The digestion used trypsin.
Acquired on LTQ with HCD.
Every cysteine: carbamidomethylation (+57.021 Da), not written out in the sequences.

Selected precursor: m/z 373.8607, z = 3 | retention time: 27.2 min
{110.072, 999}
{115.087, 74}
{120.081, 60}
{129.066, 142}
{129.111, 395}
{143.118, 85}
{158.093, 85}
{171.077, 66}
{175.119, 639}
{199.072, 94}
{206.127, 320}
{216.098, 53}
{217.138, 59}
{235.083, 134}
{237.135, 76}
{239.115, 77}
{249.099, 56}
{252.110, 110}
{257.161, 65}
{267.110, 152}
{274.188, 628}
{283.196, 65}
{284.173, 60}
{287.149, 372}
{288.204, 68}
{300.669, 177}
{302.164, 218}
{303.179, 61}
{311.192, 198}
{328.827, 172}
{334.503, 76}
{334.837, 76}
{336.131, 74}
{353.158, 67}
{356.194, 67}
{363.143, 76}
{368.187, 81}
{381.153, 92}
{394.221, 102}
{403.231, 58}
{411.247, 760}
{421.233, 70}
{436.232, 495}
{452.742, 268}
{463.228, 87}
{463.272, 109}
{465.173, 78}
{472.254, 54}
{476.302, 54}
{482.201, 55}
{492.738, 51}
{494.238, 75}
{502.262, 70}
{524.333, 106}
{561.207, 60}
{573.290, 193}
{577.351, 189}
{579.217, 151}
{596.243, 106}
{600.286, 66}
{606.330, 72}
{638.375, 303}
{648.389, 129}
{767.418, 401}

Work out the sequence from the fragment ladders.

Given a precursor m/z of 373.8607 and a charge of 3+, the neutral mass equals 1118.560 Da.

y series, read from the C-terminus, beginning at water plus a proton (19.018):
y1 175.119: +156.101 = R
y2 274.188: +99.069 = V
y3 411.247: +137.059 = H
y4 524.333: +113.086 = L/I
y5 638.375: +114.042 = N
y6 767.418: +129.043 = E
Difference between MH+ and the last y ion: 352.15 = a gap, left open

b series, N-terminal residue first, counted from a proton (1.007):
b2 216.098: +215.091 = a gap that may be N + T, or Q + S (this step gives no order)
b3 353.158: +137.060 = H
b4 482.201: +129.043 = E
b5 596.243: +114.042 = N

Combined: <215.091>HENLHVR. These steps give only the mass of each gap. L stands for leucine or isoleucine, which have the same mass.

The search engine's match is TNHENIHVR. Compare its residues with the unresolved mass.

Gap 215.091 -> TN (215.091)
Whole peptide: calculated 1118.558 Da, measured 1118.560.

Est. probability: 99%
Ions assigned:
  110.072 imm H
  411.247 y3
  175.119 y1
  274.188 y2
  767.418 y6
  206.127 y3^2
  638.375 y5
  452.742 y7^2
  302.164 y7^3
  267.110 int. HE
  579.217 b5-NH3
  252.110 int. NH
  596.243 b5
  524.333 y4
  394.221 y3-NH3
  199.072 b2-NH3
  381.153 int. NHE
  158.093 y1-NH3
  368.187 p-NH3^3
  465.173 b4-NH3
  239.115 int. HE-CO
  237.135 int. HV
  363.143 int. NHE-H2O
  494.238 int. HENI
  336.131 b3-NH3
  353.158 b3
  257.161 y2-NH3
  249.099 int. HE-H2O
  482.201 b4
  216.098 b2